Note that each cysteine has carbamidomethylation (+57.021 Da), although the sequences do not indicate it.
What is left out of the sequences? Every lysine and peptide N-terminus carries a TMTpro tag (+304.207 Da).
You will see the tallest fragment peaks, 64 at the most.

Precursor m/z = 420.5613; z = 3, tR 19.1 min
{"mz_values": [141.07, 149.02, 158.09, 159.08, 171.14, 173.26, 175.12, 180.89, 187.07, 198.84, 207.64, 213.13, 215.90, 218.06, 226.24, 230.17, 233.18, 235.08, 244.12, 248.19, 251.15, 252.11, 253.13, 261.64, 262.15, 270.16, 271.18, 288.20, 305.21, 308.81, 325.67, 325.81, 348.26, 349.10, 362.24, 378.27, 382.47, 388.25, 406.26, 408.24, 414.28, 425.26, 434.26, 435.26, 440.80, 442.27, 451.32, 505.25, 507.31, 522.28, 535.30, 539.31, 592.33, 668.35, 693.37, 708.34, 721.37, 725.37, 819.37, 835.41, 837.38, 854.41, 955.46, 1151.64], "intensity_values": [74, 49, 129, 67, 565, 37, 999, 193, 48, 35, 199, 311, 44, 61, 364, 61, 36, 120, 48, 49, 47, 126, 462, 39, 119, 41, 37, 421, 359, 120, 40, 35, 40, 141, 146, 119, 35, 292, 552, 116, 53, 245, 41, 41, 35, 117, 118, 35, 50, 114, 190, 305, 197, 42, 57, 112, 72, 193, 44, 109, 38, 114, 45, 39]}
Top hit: TEGENHLR
Est. probability: 0.99
PTMs: only the fixed ones
Molecular formula: C46[13C]7H87N15[15N]2O18
Mass error: +2.4 ppm
Explained intensity: 58%
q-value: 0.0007
Stretches of unproven order: none
Fragment assignments:
  158.09 y1-NH3
  159.08 internal EG-CO
  175.12 y1
  187.07 internal EG
  213.13 y3^2
  251.15 internal HL
  252.11 internal NH
  261.64 y4-NH3^2
  270.16 y4^2
  271.18 y2-NH3
  288.20 y2
  305.21 intact tag
  325.67 y5-H2O^2
  378.27 a1
  406.26 b1
  408.24 y3-NH3
  425.26 y3
  507.31 a2
  522.28 y4-NH3
  535.30 b2
  539.31 y4
  592.33 b3
  668.35 y5
  693.37 a4
  708.34 y6-NH3
  721.37 b4
  725.37 y6
  835.41 b5
  837.38 y7-NH3
  854.41 y7

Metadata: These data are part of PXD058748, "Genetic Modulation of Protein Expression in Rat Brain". The biological material was derived from Rattus norvegicus. Conditions of this sample: material: whole brain. The protein sample was treated with trypsin for digestion. Mass spectrometer Orbitrap Fusion, fragmentation HCD.